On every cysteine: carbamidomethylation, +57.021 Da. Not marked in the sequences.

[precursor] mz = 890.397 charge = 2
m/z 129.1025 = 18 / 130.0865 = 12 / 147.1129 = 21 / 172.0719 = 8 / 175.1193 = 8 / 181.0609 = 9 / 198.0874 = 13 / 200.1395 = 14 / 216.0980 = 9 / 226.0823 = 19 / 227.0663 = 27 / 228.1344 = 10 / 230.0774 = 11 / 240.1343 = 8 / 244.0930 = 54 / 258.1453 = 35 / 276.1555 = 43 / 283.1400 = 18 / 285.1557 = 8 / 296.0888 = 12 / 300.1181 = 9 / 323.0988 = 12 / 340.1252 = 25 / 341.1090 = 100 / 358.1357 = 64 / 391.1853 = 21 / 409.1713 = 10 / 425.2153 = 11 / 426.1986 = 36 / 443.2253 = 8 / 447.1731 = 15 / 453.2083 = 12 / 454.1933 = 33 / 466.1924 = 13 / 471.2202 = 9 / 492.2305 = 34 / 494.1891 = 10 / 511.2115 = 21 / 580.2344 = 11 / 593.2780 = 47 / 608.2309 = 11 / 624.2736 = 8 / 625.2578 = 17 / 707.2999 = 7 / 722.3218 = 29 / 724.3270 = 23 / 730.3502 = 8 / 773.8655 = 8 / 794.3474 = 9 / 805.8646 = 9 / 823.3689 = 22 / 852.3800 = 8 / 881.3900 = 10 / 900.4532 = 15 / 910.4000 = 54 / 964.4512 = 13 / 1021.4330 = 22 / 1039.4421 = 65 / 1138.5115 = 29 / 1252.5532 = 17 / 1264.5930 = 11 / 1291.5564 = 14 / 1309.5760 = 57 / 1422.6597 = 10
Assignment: QDNLGNVESTETTDEK
Certainty: confident
Mods: none | Molecular formula: C70H114N20O34 | Matched intensity: 80% | Cleavages seen: 14 of 15 | Order not fixed by the main ion series: Q1-D2
Fragment annotation: y1-H2O = 129.10, y1-NH3 = 130.09, y1 = 147.11, GN internal = 172.07, NL-CO internal = 200.14, a2 = 216.10, b2-H2O = 226.08, b2-NH3 = 227.07, NL internal = 228.13, DN internal = 230.08, b2 = 244.09, y2-H2O = 258.15, y2 = 276.16, NLG internal = 285.16, b3-H2O = 340.13, b3-NH3 = 341.11, b3 = 358.14, y3 = 391.19, a4 = 443.23, ESTE internal = 447.17, b4-H2O = 453.21, b4-NH3 = 454.19, b4 = 471.22, y4 = 492.23, b5-NH3 = 511.21, y5 = 593.28, b6-H2O = 624.27, b6-NH3 = 625.26, y6 = 722.32, b7-NH3 = 724.33, y7 = 823.37, b8-H2O = 852.38, p-H2O++ = 881.39, y8 = 910.40, y9-H2O = 1021.43, y9 = 1039.44, y10 = 1138.51, y11 = 1252.55, y12-H2O = 1291.56, y12 = 1309.58, y13 = 1422.66

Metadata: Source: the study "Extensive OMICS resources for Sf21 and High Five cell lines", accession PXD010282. The study's record names Spodoptera frugiperda and Trichoplusia ni. Conditions of this sample: strain: Sf21; material: cells; extract: tryptic peptides, high pH reversed-phase prefractionated; method: MaxQuant Andromeda peak list, HCD FTMS. Proteolysis was carried out with trypsin. The software merged each recognised isotope cluster into one peak at charge 1.